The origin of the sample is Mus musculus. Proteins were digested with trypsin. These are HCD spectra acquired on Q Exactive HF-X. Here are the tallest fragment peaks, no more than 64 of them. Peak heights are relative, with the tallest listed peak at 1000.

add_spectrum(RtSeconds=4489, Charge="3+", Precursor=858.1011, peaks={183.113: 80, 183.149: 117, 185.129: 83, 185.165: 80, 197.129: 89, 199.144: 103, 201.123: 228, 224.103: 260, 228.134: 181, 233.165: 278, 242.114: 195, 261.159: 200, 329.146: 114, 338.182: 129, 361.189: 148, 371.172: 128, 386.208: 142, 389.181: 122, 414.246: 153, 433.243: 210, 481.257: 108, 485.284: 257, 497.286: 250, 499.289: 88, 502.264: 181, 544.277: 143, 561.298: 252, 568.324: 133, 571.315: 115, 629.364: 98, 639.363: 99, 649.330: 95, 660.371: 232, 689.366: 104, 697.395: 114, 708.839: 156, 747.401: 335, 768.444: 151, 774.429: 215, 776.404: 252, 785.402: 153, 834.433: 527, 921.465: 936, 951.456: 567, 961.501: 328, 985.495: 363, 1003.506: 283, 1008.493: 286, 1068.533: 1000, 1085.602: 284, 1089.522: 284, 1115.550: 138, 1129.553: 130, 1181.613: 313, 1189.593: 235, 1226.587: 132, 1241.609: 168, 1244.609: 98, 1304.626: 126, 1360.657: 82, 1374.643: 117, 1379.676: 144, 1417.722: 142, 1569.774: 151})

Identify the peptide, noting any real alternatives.
  IANSLTGSSTAPGSFLFSSSVQNTAK: firm

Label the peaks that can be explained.
433.243 = y4; 561.298 = y5; 660.371 = y6; 747.401 = y7; 834.433 = y8; 921.465 = y9; 1068.533 = y10; 1181.613 = y11; 785.402 = y15(2+); 185.129 = b2; 386.208 = b4; 499.289 = b5; 1003.506 = b11; 1244.609 = b14; 201.123 = y2-17; 544.277 = y5-17; 776.404 = y15-18(2+); 985.495 = b11-18; 1374.643 = b15-17; 224.103 = int. PGS-18; 228.134 = int. VQ; 233.165 = int. FL-28; 242.114 = int. PGS; 261.159 = int. FL; 389.181 = int. PGSF; 502.264 = int. PGSFL

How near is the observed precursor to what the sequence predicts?
Taking 858.1012 as the calculated m/z, the error equals -0.1 ppm.

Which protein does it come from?
Histone-lysine N-methyltransferase, H3 lysine-36 specific (Nsd1, O88491), residues 451 to 476.

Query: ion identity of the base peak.
m/z 1068.533 is y10: the last 10 residues (FSSSVQNTAK), charge 1+.